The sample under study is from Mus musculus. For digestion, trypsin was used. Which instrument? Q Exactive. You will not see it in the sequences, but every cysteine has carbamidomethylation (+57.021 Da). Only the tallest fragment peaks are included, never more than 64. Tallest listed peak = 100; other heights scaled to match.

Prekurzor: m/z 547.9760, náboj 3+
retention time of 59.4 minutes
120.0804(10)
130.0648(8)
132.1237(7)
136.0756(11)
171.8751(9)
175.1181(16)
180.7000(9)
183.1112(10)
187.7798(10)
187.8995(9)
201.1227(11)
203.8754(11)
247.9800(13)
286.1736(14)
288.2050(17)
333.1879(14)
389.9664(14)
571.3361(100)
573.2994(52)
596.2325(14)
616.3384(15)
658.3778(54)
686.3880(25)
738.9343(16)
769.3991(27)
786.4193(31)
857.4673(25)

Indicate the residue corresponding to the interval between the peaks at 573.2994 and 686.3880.
The two peaks differ by 113.0886; this matches leucine or isoleucine (L/I), residue mass 113.0841.

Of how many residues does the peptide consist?
Its length is 14 residues.

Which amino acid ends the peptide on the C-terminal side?
That is arginine (R).

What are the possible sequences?
* APYIQLVAQSPWLR (near certain, 99%)

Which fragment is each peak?
y1 +R 175.1181
y2 +L 288.2050
y4 +PW 571.3361
y4++ 286.1736
y5 +S 658.3778
y6 +Q 786.4193
y7 +A 857.4673
b5 573.2994
b6 +L 686.3880
y6-NH3 769.3991
imm Y 136.0756

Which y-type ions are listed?
y1, y2, y4, y5, y6 and y7.

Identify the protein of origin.
Complement C4-A (C4a, A0AAQ4VMX2), residues 103 to 116 (not unique: other genes encoding it, 1).

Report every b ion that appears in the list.
b5 and b6.

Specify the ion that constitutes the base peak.
The m/z 571.3361 peak is y4, meaning the last 4 residues (PWLR), charge 1+.